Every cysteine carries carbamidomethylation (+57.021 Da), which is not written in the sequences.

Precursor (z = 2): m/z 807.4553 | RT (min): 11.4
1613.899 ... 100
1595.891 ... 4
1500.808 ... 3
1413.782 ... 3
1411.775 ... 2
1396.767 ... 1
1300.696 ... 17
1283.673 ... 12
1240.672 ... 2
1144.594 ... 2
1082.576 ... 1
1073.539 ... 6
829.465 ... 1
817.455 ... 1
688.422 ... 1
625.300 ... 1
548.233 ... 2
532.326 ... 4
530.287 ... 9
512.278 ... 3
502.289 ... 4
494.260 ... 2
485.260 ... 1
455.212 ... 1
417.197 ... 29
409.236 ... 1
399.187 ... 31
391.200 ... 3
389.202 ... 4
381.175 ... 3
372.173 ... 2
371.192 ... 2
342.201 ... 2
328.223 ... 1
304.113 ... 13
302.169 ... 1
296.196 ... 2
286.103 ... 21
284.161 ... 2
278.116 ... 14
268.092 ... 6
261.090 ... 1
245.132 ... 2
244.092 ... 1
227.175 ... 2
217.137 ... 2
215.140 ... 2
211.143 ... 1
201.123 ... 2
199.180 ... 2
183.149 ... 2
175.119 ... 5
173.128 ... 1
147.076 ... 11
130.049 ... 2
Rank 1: ISLPLGSEERPFLR
Estimated confidence: 99%
Not ruled out: none
Elemental formula: C73H120N20O21 | Matched intensity: 45% | Cleavages seen: 7 of 13 | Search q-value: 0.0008 | Observed mass: 1612.896 Da | Order taken from the database: P4-E8, P11-L13
Labelled peaks: 175.119 is y1, 532.326 is y4, 688.422 is y5, 817.455 is y6, 1300.696 is y11, 1413.782 is y12, 1500.808 is y13, 201.123 is b2, 1082.576 is b10, 1073.539 is y9-NH3, 1283.673 is y11-NH3, 1396.767 is y12-NH3, 296.196 is b3-H2O, 173.128 is a2, 1613.899 is precursor

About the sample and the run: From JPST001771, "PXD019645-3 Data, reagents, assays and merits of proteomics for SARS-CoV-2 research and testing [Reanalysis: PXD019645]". Experimental condition: material: cells. Protease for the digest: trypsin. Source instrument: Orbitrap Fusion Lumos.